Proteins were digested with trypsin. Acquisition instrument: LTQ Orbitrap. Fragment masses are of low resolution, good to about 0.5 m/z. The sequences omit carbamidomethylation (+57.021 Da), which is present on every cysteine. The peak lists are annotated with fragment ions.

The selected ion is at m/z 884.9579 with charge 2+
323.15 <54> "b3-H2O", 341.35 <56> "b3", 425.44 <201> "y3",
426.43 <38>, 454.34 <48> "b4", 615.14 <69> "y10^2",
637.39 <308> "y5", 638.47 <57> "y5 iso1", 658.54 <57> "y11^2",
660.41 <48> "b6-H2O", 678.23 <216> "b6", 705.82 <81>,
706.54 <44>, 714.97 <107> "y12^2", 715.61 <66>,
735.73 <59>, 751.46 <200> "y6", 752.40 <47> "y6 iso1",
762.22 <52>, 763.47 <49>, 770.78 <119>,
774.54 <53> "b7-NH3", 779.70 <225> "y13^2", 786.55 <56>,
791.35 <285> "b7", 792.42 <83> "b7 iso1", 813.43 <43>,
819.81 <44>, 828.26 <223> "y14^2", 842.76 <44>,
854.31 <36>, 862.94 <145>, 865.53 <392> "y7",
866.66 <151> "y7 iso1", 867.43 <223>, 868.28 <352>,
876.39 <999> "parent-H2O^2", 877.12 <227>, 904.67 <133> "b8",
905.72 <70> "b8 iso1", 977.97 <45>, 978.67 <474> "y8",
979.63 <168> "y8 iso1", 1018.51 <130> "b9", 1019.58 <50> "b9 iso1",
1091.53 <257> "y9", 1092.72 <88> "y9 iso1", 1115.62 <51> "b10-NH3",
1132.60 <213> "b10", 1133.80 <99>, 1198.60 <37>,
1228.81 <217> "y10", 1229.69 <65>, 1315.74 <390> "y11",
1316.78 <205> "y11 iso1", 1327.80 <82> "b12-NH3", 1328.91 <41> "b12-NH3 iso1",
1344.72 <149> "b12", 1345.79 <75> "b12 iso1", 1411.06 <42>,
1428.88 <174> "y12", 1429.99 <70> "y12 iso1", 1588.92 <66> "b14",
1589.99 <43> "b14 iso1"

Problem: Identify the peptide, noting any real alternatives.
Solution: NPEISHLLNNPDIMR[Label:13C(6)] - 0.99